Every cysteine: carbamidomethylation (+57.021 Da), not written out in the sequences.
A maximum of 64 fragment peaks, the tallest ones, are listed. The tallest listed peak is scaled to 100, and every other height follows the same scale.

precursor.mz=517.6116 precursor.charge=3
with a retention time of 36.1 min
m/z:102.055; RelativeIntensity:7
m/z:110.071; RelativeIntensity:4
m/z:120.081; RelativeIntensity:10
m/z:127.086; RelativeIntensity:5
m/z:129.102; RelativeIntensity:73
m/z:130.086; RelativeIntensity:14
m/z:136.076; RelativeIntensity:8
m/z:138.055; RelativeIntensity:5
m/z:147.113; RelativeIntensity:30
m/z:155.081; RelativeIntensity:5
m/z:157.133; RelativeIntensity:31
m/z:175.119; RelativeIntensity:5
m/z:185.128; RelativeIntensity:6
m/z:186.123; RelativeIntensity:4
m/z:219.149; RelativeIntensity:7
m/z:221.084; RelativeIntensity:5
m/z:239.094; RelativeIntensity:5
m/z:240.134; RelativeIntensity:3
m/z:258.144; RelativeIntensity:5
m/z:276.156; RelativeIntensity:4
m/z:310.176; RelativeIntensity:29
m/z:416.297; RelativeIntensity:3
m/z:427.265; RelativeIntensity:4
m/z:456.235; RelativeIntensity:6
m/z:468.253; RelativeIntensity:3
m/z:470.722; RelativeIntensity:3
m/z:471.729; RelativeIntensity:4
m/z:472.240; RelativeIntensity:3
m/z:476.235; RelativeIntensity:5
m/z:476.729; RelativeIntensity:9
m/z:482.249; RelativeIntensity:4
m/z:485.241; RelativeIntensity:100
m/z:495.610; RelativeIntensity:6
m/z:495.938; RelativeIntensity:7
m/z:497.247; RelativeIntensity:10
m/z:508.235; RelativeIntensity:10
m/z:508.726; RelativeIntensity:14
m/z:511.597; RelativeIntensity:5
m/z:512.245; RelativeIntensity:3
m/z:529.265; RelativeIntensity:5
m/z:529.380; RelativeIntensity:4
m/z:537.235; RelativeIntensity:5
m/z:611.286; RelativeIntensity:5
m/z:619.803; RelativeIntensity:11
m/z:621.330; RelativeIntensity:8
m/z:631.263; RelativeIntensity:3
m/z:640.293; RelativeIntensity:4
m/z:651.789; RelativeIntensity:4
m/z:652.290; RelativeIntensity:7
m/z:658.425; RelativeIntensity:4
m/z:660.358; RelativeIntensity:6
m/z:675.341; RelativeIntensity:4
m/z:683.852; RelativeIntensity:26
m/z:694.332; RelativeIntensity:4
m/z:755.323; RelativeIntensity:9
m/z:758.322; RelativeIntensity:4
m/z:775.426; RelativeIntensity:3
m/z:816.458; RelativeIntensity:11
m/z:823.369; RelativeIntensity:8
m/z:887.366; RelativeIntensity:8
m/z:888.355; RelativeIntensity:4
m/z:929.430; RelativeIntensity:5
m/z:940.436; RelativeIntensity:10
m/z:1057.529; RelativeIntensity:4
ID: AIKNALGKDQSDYK
Confidence: 0.99
Modified residues: none; Chemical formula: C67H111N19O23; Error: +1.9 ppm; Explained intensity: 45%; Measured neutral mass: 1549.813 Da
Fragment annotation:
147.113 y1
310.176 y2
640.293 y5
755.323 y6
940.436 y8
470.722 y8^2+
619.803 y11^2+
683.852 y12^2+
456.235 y12^3+
185.128 b2
427.265 b4
621.330 b12^2+
129.102 y1-H2O
130.086 y1-NH3
611.286 y11-NH3^2+
675.341 y12-NH3^2+
157.133 a2
136.076 immonium Y

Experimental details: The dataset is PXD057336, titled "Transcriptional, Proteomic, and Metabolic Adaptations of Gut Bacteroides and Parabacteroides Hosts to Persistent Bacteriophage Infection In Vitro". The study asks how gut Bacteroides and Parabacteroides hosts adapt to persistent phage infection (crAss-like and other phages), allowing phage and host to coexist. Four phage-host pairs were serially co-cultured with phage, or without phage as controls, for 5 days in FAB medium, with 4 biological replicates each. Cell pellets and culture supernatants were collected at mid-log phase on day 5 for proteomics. Protein digestion was performed with trypsin. For these measurements the instrument was Orbitrap Exploris 480 and fragmentation was done by HCD.